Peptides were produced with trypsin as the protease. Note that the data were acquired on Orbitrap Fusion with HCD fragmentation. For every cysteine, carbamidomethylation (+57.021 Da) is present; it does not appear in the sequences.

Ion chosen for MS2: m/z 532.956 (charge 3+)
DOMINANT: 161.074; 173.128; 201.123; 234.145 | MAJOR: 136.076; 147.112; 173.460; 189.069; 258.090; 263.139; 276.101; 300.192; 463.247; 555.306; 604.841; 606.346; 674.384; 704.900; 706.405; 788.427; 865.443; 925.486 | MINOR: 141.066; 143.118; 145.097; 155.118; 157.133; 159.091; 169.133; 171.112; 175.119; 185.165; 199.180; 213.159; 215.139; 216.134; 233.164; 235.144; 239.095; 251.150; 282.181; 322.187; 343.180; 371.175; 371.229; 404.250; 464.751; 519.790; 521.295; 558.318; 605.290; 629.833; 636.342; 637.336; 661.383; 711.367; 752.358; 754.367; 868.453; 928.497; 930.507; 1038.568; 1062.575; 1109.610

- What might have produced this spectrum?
  GMSLVALHNGGGVGISK, 99%

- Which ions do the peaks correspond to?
  int(VA-CO) 143.118, y1 147.112, a2 161.074, int(VA) 171.112, int(SL-CO) 173.128, int(LV-CO) 185.165, b2 189.069, int(SL) 201.123, int(LV) 213.159, y2-H2O 216.134, y2 234.145, int(LH) 251.150, b3-H2O 258.090, b3 276.101, int(SLV-H2O) 282.181, int(SLV) 300.192, int(ALH) 322.187, b4-H2O 371.175, int(SLVA) 371.229, y4 404.250, y10²⁺ 463.247, y11²⁺ 519.790, y12²⁺ 555.306, y13²⁺ 604.841, y14²⁺ 661.383, y8 674.384, y15²⁺ 704.900, y9 788.427, y10 925.486, y11 1038.568, y12 1109.610

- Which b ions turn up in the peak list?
  b2 and b3.

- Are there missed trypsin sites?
  Zero.